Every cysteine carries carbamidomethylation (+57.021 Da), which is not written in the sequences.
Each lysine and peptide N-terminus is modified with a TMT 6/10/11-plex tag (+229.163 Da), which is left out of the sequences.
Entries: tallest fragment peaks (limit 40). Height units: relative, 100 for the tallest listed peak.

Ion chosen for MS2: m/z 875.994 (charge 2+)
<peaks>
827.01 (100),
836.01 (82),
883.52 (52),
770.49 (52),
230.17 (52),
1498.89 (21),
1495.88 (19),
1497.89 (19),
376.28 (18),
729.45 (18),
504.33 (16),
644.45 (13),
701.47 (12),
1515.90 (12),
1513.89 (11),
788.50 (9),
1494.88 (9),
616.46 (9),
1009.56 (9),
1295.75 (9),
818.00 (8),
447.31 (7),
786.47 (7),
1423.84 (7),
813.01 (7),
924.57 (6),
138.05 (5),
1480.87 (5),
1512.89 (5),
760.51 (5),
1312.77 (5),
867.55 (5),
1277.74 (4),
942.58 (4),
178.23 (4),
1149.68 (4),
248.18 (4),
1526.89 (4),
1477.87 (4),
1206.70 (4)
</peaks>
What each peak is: tag ion (230.17), y1 (376.28), y2 (447.31), y3 (504.33), a2 (616.46), b2 (644.45), b3 (701.47), y5 (729.45), b4-H3PO4 (770.49), y6 (786.47), p-H3PO4^2+ (827.01), b5-H3PO4 (867.55), y7 (883.52), b6-H3PO4 (924.57), y9-H3PO4 (1009.56), b8-H3PO4 (1149.68), b9-H3PO4 (1206.70), b10-H3PO4 (1277.74)
Top candidate: GKGS(ph)PGPQGAK
Confidence: 99%
Modified residues: phosphorylation on S4 | Formula: C65[13C]12H131N17[15N]3O23P | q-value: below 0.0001 | Species: Mus musculus | Neutral mass: 1749.973 Da | Stretches of unproven order: G1-K2, P7-Q8

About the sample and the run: Sample origin: Mus musculus. Proteolysis was carried out with trypsin. Acquired on Orbitrap Fusion Lumos with HCD.